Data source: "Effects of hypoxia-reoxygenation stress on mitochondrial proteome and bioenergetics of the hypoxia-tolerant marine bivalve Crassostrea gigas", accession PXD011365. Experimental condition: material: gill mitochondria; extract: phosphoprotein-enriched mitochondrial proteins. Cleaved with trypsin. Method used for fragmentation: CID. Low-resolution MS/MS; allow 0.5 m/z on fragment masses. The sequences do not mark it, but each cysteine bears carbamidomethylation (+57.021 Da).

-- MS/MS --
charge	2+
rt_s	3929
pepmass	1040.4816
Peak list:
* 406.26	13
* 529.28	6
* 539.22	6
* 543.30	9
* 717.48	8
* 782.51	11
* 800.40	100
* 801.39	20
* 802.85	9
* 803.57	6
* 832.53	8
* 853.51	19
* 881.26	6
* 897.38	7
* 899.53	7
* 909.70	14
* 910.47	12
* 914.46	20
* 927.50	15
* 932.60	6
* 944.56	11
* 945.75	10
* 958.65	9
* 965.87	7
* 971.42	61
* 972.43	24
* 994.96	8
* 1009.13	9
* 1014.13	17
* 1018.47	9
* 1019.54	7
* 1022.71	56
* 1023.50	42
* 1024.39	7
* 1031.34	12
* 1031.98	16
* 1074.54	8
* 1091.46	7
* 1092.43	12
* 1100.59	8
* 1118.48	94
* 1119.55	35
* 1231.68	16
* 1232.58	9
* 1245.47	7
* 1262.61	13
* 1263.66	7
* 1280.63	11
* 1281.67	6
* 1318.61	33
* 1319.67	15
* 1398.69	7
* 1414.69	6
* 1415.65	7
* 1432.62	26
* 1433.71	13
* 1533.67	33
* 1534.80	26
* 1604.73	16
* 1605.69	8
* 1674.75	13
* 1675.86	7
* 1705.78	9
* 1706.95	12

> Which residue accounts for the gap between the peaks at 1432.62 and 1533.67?
Here the gap is 101.05, a match for threonine (T) with its residue mass of 101.05.

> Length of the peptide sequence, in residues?
It contains 19 residues.

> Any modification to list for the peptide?
No modifications to list.

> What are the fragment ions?
y4 = 406.26, y5 = 543.30, y7 = 800.40, y8 = 914.46, y9 = 971.42, y10 = 1118.48, y11 = 1231.68, y12 = 1318.61, y13 = 1432.62, y14 = 1533.67, y15 = 1604.73, y15^2+ = 802.85, y16 = 1705.78, y16^2+ = 853.51, b12 = 1280.63, b15 = 1674.75, y8-NH3 = 897.38, y10-H2O = 1100.59, y13-H2O = 1414.69, y13-NH3 = 1415.65, b5-H2O = 529.28, b8-NH3 = 832.53, b10-H2O = 1091.46, b10-NH3 = 1092.43, b12-H2O = 1262.61, precursor-H2O^2+ = 1031.34, y7 isotope = 801.39, y9 isotope = 972.43, y10 isotope = 1119.55, y11 isotope = 1232.58, b12 isotope = 1281.67, y12 isotope = 1319.67, y13 isotope = 1433.71, y14 isotope = 1534.80, y15 isotope = 1605.69, b15 isotope = 1675.86, y16 isotope = 1706.95

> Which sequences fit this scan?
CTLTATNSIFGNPCHGTTK (confident)

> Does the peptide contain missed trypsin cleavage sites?
No missed cleavages.

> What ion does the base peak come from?
Peak m/z 800.40 -> y7: the last 7 residues (PCHGTTK), charge 1+.

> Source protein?
Plasminogen (CGI_10002385, K1Q0M9), residues 773 to 791; number of other genes with the same peptide: 2.